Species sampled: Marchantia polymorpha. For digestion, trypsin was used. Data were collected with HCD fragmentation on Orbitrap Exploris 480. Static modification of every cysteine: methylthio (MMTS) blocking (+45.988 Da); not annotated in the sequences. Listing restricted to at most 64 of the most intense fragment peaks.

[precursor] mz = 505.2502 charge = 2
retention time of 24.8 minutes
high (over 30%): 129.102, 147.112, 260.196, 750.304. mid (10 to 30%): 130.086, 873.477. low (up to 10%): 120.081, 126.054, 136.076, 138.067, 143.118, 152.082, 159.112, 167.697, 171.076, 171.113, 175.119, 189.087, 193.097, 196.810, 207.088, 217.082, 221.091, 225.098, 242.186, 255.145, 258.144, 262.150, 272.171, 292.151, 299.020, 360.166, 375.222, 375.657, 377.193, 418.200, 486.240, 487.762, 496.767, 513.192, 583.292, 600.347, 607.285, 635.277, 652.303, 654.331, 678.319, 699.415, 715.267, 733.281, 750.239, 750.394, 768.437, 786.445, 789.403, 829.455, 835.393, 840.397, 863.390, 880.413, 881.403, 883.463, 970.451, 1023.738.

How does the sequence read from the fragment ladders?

Precursor neutral mass is 1008.486 Da (m/z 505.2502, charge state 2+).

y ladder from the C-terminus, baseline water + proton = 19.018:
y1 147.112: +128.094 = K
y2 260.196: +113.084 = L/I
y3 375.222: +115.026 = D
y? 789.403: +414.181 = residues left unassigned
From the end of the y ladder to the whole peptide (MH+): 220.09 = tentatively G + Y, order unknown

b ions, from the N-terminus, starting at a proton (1.007):
b2 221.091: +220.084 = tentatively G + Y, order unknown
b3 377.193: +156.102 = R
b5 635.277: +258.084 = maybe E + E
b6 750.304: +115.027 = D
b7 863.390: +113.086 = L/I
Remainder from the last b ion to MH+ minus water: 128.09 = K

Partial sequence: <220.084>R<258.084>DLK. Leu and Ile weigh the same, so both are written L.

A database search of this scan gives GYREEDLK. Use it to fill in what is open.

The gap of 220.084 is GY, calculated 220.085.
The gap of 258.084 is EE, calculated 258.085.
The peptide's calculated mass is 1008.488 Da.

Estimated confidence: near certain
Peak annotations:
129.102 y1-H2O
130.086 y1-NH3
136.076 imm(Y)
147.112 y1
193.097 a2
221.091 b2
242.186 y2-H2O
260.196 y2
360.166 b3-NH3
375.222 y3
375.657 b6²⁺
377.193 b3
607.285 a5
635.277 b5
733.281 b6-NH3
750.304 b6
789.403 y6
835.393 a7
863.390 b7